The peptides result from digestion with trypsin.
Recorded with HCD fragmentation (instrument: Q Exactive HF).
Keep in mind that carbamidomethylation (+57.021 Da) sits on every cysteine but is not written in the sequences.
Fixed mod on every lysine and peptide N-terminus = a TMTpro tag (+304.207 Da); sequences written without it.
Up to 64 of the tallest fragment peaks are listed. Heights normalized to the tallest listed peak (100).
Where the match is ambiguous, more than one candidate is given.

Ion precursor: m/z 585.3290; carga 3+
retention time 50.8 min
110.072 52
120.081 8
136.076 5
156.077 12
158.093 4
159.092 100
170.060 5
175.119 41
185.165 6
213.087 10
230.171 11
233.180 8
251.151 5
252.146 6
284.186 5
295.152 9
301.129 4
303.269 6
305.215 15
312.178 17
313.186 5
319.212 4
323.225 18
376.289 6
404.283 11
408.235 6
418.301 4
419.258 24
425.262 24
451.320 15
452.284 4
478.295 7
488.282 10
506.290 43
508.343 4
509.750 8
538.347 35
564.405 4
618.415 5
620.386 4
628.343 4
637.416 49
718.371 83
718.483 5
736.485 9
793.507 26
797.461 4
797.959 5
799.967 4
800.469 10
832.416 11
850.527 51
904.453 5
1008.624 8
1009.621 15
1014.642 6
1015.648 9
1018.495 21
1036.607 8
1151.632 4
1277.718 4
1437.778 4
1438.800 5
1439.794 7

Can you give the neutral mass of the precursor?
1752.965 Da, i.e. (m/z − 1.00728) × 3.

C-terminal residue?
The residue is arginine (R).

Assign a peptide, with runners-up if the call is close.
  NSPDWGGVVILHR (confidence 0.99)

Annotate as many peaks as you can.
| m/z | ion |
|---|---|
| 110.072 | immonium H |
| 158.093 | y1-NH3 |
| 159.092 | immonium W |
| 175.119 | y1 |
| 213.087 | PD internal |
| 251.151 | LH internal |
| 295.152 | y2-NH3 |
| 301.129 | WGG internal |
| 305.215 | cleaved tag |
| 312.178 | y2 |
| 313.186 | GGVV internal |
| 319.212 | y5++ |
| 408.235 | y3-NH3 |
| 419.258 | b1 |
| 425.262 | y3 |
| 478.295 | a2 |
| 488.282 | b2-H2O |
| 506.290 | b2 |
| 538.347 | y4 |
| 620.386 | y5-NH3 |
| 637.416 | y5 |
| 718.371 | b4 |
| 736.485 | y6 |
| 793.507 | y7 |
| 850.527 | y8 |
| 904.453 | b5 |
| 1018.495 | b7 |
| 1036.607 | y9 |
| 1151.632 | y10 |